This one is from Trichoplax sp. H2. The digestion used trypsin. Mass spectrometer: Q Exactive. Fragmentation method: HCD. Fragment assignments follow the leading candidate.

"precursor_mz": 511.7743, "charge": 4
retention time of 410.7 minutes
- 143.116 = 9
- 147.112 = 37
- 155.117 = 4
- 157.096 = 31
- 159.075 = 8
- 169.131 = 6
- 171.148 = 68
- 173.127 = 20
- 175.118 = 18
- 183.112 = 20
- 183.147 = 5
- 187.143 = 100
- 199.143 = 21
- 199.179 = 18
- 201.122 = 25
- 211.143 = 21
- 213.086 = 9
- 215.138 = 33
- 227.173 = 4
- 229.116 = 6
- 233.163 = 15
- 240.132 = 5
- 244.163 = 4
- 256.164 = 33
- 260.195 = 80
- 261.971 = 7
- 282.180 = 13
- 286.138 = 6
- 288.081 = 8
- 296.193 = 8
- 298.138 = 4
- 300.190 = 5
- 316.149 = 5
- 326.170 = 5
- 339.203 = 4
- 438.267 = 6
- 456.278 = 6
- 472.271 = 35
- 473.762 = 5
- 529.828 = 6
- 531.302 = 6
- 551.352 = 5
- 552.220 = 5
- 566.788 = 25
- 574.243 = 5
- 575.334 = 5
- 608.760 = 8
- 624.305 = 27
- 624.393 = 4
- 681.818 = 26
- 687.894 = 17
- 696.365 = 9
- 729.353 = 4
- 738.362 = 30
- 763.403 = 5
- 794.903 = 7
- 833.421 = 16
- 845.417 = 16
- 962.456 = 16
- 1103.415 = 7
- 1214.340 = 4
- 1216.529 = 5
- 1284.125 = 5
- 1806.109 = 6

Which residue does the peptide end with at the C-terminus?
K = lysine.

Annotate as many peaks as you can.
147.112: y1 | 157.096: b2 | 171.148: int VV-28 | 173.127: int VT-28 | 183.112: int VT-18 | 187.143: int TI-28 | 199.143: int VV | 199.179: int IL-28 | 201.122: int VT | 213.086: int PD | 215.138: int TI | 227.173: int IL | 229.116: int LD | 256.164: b3 | 260.195: y2 | 282.180: int VVT-18 | 286.138: int DGL | 288.081: int DDG | 300.190: int VVT | 326.170: int PDI | 438.267: b5-18 | 456.278: b5 | 472.271: y4 | 551.352: b6-18 | 566.788: y10^2 | 624.305: y11^2 | 681.818: y12^2 | 696.365: y6 | 729.353: y13-18^2 | 738.362: y13^2 | 794.903: y14^2 | 833.421: y7 | 845.417: y15^2 | 962.456: y8

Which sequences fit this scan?
GVVVTILDDGLEHSHPDIK
How sure: secure